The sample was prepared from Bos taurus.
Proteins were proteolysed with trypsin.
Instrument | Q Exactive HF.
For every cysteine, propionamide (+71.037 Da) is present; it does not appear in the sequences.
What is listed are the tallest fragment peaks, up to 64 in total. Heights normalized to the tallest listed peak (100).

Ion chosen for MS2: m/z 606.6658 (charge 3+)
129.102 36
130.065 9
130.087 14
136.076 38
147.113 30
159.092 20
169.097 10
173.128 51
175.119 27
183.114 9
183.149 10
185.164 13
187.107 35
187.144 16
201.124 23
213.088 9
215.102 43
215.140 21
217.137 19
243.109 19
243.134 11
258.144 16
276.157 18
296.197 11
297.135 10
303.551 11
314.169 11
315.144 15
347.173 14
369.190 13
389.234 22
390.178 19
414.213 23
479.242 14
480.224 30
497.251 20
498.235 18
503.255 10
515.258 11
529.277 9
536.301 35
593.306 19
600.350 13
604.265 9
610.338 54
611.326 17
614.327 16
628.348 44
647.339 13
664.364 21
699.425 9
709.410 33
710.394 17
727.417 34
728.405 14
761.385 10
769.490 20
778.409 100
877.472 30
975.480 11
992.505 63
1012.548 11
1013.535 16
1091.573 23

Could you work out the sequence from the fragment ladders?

The neutral mass is 1816.976 Da for the 3+ precursor at m/z 606.6658.

From the C-terminus, the y series, with water plus one proton (19.018) as its origin:
y1 147.113: +128.095 = K
y2 276.157: +129.044 = E
y3 389.234: +113.077 = L/I
y4 536.301: +147.067 = F
y5 664.364: +128.063 = Q
y6 778.409: +114.045 = N
y7 877.472: +99.063 = V
y8 992.505: +115.033 = D
y9 1091.573: +99.068 = V
Final y -> MH+: 726.41 = an unassigned stretch

b-ion ladder, read starting at the N-terminus, from a single proton (1.007):
b2 315.144: +314.137 = a gap consistent with Q + W
b3 414.213: +99.069 = V
b4 515.258: +101.045 = T
b5 628.348: +113.090 = L/I
b6 727.417: +99.069 = V

These steps get as far as <gap 314.137>VTLVVDVNQFLEK, leaving the gaps open. L is written for L/I.

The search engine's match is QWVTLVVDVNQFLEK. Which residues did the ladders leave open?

314.137 Da is QW, whose residues add up to 314.138.
The whole peptide comes to 1816.972 Da, against 1816.976 measured.

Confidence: very high, 99%
Peaks accounted for:
129.102  y1-H2O
130.087  y1-NH3
147.113  y1
159.092  imm. W
173.128  internal-VT-CO
183.114  internal-VT-H2O
187.107  internal-VD-CO
187.144  internal-TL-CO
201.124  internal-VT
215.102  internal-VD
215.140  internal-TL
243.109  internal-NQ
243.134  internal-LE
258.144  y2-H2O
276.157  y2
297.135  b2-H2O
314.169  internal-VVD
315.144  b2
389.234  y3
390.178  internal-NQF
414.213  b3
497.251  b4-H2O
498.235  b4-NH3
515.258  b4
536.301  y4
600.350  a5
610.338  b5-H2O
611.326  b5-NH3
628.348  b5
647.339  y5-NH3
664.364  y5
709.410  b6-H2O
710.394  b6-NH3
727.417  b6
761.385  y6-NH3
778.409  y6
877.472  y7
975.480  y8-NH3
992.505  y8
1091.573  y9